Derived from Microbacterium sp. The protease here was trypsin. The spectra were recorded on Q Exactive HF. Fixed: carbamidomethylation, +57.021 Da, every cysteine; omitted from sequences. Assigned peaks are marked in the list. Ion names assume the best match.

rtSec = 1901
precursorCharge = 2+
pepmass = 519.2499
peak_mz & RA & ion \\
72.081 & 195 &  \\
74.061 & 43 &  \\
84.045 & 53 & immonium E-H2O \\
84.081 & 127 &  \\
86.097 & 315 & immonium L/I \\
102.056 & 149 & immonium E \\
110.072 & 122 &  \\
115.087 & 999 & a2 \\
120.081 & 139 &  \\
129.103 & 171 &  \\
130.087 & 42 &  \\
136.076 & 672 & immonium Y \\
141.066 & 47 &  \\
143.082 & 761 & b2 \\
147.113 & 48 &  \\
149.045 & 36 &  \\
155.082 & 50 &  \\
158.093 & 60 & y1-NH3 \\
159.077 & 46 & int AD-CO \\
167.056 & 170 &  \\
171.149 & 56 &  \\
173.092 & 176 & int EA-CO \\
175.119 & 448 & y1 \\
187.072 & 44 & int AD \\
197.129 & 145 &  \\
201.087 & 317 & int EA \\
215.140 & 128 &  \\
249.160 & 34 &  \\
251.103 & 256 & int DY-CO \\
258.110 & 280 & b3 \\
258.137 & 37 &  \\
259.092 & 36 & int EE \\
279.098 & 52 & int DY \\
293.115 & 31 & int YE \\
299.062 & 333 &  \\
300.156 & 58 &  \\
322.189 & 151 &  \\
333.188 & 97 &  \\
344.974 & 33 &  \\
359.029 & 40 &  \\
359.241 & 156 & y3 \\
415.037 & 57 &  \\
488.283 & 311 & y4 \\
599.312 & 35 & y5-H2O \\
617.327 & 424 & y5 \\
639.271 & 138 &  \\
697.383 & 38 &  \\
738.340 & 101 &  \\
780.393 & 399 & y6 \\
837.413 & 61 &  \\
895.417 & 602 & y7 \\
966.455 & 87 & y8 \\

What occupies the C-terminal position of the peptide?
R (arginine).

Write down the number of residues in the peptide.
9 residues long.

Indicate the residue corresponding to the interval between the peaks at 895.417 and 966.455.
Delta = 71.038; match: alanine (A) (residue mass 71.037).

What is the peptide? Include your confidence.
AADYEEALR (confidence 99%)

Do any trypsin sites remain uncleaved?
No site was missed.

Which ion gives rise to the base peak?
What appears at m/z 115.087 is a2, namely the first 2 residues (AA), charge 1+, minus CO.

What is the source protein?
methylmalonate-semialdehyde dehydrogenase (CoA acylating) (PWF71_15125, A0AAJ6AN26, Microbacterium maritypicum), residues 395 to 403 (shared; other genes: 3).